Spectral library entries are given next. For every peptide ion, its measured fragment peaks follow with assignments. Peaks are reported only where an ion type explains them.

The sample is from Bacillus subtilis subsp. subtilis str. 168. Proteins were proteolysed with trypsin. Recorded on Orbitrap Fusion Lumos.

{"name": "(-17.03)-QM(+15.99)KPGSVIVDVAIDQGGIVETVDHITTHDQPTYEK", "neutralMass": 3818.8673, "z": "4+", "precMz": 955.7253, "peak_mz": [215.102, 229.118, 244.092, 300.155, 387.170, 470.253, 527.766, 577.299, 612.818, 637.319, 669.361, 727.344, 747.367, 748.350, 765.378, 819.412, 819.914, 840.428, 892.926, 939.497, 948.444, 951.223, 951.474, 951.721, 951.971, 952.223, 957.444, 1006.981, 1054.523, 1063.521, 1092.033, 1120.544, 1153.591, 1176.062, 1176.560, 1184.572, 1185.074, 1206.618, 1219.561, 1224.627, 1233.579, 1242.086, 1298.628, 1332.645, 1334.148, 1337.711, 1469.703], "int": [146, 87, 117, 130, 98, 121, 184, 472, 501, 291, 183, 200, 126, 108, 107, 191, 271, 218, 149, 211, 87, 88, 170, 112, 335, 210, 318, 711, 658, 260, 413, 999, 270, 213, 344, 195, 438, 103, 132, 503, 151, 717, 286, 115, 270, 131, 126], "annotation": ["internal-VD", "internal-ID", "internal-DQ", "internal-AID", "b3", "b9²⁺", "b10²⁺", "b11²⁺", "b12²⁺", "y5", "b13²⁺", "b7", "y20³⁺", "y6-NH3", "y6", "b16²⁺", "b16²⁺ isotope", "b8", "y15²⁺", "b9", "y16-H2O²⁺", "parent-H2O⁴⁺", "parent-NH3⁴⁺", "parent-NH3⁴⁺ isotope", "parent-NH3⁴⁺ 2nd isotope", "parent-NH3⁴⁺ 3rd isotope", "y16²⁺", "y17²⁺", "b10", "y18²⁺", "y19²⁺", "y20²⁺", "b11", "y21-NH3²⁺", "y21-NH3²⁺ isotope", "y21²⁺", "y21²⁺ isotope", "b12-H2O", "y10", "b12", "y22-NH3²⁺", "y22²⁺", "y23²⁺", "y11", "y24²⁺", "b13", "y12"]}
Estimated probability: 99%

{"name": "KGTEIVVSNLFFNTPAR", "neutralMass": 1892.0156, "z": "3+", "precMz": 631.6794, "peak_mz": [262.118, 343.209, 426.722, 444.257, 455.753, 464.758, 521.300, 541.271, 558.299, 594.835, 625.676, 628.367, 705.367, 727.434, 803.935, 814.467, 852.436, 928.509, 1041.593, 1188.660], "int": [55, 179, 219, 101, 123, 60, 352, 58, 496, 86, 202, 184, 999, 170, 119, 80, 602, 637, 400, 110], "annotation": ["internal-FN", "y3", "y7²⁺", "y4", "b9-H2O²⁺", "b9²⁺", "b10²⁺", "y5-NH3", "y5", "b11²⁺", "parent-H2O³⁺", "b6", "y6", "b7", "y14²⁺", "b8", "y7", "b9", "b10", "b11"]}
Estimated probability: 99%

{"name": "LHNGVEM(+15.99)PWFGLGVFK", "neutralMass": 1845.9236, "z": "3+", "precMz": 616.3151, "peak_mz": [251.150, 256.145, 259.074, 277.086, 284.139, 294.181, 384.226, 390.180, 390.671, 399.184, 521.283, 525.793, 540.750, 563.354, 594.983, 610.312, 614.284, 620.376, 650.326, 733.362, 767.445, 797.361, 953.524, 1050.577, 1080.495, 1081.499], "int": [246, 222, 61, 142, 168, 172, 96, 83, 82, 493, 224, 727, 317, 59, 209, 78, 237, 594, 370, 108, 999, 884, 187, 939, 57, 70], "annotation": ["b2", "internal-PW-CO", "internal-EM(+15.99)-H2O", "internal-EM(+15.99)", "internal-PW", "y2", "y7²⁺", "b7-H2O²⁺", "b7-NH3²⁺", "b7²⁺", "b5", "y9²⁺", "b9²⁺", "y5", "parent-CH4SO³⁺", "parent-H2O³⁺", "b10²⁺", "y6", "b6", "y13-NH3²⁺", "y7", "b7", "y8", "y9", "b9", "b9 isotope"]}
Estimated probability: 99%

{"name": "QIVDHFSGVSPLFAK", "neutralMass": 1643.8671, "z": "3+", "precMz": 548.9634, "peak_mz": [120.081, 129.102, 147.113, 214.155, 288.150, 288.181, 331.697, 361.686, 365.218, 405.201, 438.233, 483.246, 542.960, 543.294, 575.355, 662.387, 702.370, 723.347, 758.911, 810.381, 818.477, 867.400, 905.510, 966.470, 1052.583], "int": [225, 84, 87, 73, 112, 60, 159, 90, 92, 121, 59, 81, 893, 999, 319, 325, 259, 70, 95, 61, 184, 210, 130, 144, 83], "annotation": ["imm F", "y1-H2O", "y1", "a2", "b5-H2O²⁺", "y5²⁺", "y6²⁺", "b6-H2O²⁺", "y3", "b7-H2O²⁺", "b4-H2O", "b9-H2O²⁺", "parent-H2O³⁺", "parent-H2O³⁺ isotope", "y5", "y6", "y13²⁺", "b6-NH3", "y14²⁺", "b7-NH3", "y8", "b8-NH3", "y9", "b9-NH3", "y10"]}
Estimated probability: 99%